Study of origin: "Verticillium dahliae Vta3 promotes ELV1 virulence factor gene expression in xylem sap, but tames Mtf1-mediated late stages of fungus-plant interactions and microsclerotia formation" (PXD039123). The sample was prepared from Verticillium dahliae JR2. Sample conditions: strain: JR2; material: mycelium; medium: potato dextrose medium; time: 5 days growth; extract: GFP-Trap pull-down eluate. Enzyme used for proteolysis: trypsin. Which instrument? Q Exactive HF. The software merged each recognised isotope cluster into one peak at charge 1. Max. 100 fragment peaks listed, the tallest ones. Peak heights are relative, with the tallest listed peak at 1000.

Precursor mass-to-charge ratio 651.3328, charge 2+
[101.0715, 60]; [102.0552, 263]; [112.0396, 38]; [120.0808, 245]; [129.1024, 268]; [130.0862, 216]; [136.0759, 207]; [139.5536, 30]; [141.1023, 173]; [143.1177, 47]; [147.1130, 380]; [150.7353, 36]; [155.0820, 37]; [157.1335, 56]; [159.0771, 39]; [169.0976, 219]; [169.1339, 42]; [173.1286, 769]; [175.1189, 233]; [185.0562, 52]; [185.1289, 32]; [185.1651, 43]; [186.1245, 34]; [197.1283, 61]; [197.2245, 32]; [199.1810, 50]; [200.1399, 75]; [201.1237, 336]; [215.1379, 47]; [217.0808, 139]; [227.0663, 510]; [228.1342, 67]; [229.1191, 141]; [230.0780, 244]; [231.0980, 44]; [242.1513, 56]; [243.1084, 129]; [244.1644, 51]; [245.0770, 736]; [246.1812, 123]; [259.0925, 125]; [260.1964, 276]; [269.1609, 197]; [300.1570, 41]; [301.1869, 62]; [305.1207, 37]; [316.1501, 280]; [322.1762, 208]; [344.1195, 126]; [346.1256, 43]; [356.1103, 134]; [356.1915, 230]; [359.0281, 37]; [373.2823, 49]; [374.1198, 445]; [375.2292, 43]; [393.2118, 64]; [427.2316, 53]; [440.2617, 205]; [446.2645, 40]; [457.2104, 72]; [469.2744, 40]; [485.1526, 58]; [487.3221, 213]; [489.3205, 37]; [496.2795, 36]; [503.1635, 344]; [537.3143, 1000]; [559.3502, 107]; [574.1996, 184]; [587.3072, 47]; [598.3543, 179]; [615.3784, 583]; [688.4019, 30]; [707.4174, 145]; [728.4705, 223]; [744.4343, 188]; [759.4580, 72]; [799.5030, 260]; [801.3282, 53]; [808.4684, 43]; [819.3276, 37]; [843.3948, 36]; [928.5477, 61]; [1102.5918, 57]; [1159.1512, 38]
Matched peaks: 147.1130 [y(1) +K] | 260.1964 [y(2) +L] | 373.2823 [y(3) +I] | 487.3221 [y(4) +N] | 615.3784 [y(5) +Q] | 728.4705 [y(6) +I] | 799.5030 [y(7) +A] | 928.5477 [y(8) +E] | 245.0770 [b(2) +(+42.01)-SD] | 374.1198 [b(3) +E] | 503.1635 [b(4) +E] | 574.1996 [b(5) +A] | 129.1024 [y(1)-H2O] | 130.0862 [y(1)-NH3] | 598.3543 [y(5)-NH3] | 227.0663 [b(2)-H2O] | 356.1103 [b(3)-H2O] | 485.1526 [b(4)-H2O] | 102.0552 [a(1)] | 217.0808 [a(2)] | 346.1256 [a(3)] | 157.1335 [int. AI-CO] | 185.1289 [int. AI] | 200.1399 [int. NI-CO] | 228.1342 [int. NI] | 231.0980 [int. EE-CO] | 242.1513 [int. IQ] | 243.1084 [int. QN] | 259.0925 [int. EE] | 356.1915 [int. IQN] | 427.2316 [int. AIQN] | 469.2744 [int. IQNI] | 101.0715 [Q immonium]
Peptide: (+42.01)-SDEEAIQNILK
Match confidence: very high
Close rivals: none found